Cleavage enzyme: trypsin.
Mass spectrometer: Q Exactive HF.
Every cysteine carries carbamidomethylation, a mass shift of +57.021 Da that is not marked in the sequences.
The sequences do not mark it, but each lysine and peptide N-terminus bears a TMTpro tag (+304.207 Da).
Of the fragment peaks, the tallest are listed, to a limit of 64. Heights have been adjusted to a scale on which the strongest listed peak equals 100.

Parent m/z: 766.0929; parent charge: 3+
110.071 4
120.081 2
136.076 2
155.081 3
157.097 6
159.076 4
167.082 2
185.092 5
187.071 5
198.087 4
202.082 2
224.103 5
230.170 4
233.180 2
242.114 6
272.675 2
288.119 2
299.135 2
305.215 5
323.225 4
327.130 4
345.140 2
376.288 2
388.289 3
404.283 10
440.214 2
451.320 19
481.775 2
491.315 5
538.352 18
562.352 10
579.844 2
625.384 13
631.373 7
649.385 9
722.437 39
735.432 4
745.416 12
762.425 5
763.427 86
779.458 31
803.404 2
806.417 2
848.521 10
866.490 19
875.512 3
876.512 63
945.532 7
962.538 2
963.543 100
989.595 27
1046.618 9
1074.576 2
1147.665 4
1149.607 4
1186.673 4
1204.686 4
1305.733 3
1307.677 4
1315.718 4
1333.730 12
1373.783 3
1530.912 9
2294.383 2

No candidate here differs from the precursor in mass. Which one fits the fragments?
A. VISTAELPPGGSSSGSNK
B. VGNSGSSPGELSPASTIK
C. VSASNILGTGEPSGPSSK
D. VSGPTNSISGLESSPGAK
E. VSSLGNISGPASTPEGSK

C; VSASNILGTGEPSGPSSK. Matched b and y ion counts: 2 for A, 3 for B, 20 for C, 3 for D and 4 for E.

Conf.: 99%
Assigned peaks:
mz,ion
155.081,GP internal
157.097,PS-CO internal
159.076,SA internal
167.082,PS-H2O internal
185.092,PS internal
187.071,GE internal
202.082,SN internal
224.103,PSG-H2O internal
242.114,PSG internal
288.119,TGE internal
305.215,cleaved tag
345.140,GTGE internal
376.288,a1+
404.283,b1+
451.320,y1+
491.315,b2+
538.352,y2+
562.352,b3+
625.384,y3+
631.373,b4-H2O+
649.385,b4+
722.437,y4+
735.432,a5+
745.416,b5-H2O+
762.425,y5-NH3+
763.427,b5+
779.458,y5+
848.521,a6+
866.490,y6+
876.512,b6+
945.532,y7-H2O+
963.543,y7+
989.595,b7+
1046.618,b8+
1074.576,y8-H2O+
1147.665,b9+
1149.607,y9+
1186.673,b10-H2O+
1204.686,b10+
1305.733,a11+
1307.677,y11+
1315.718,b11-H2O+
1333.730,b11+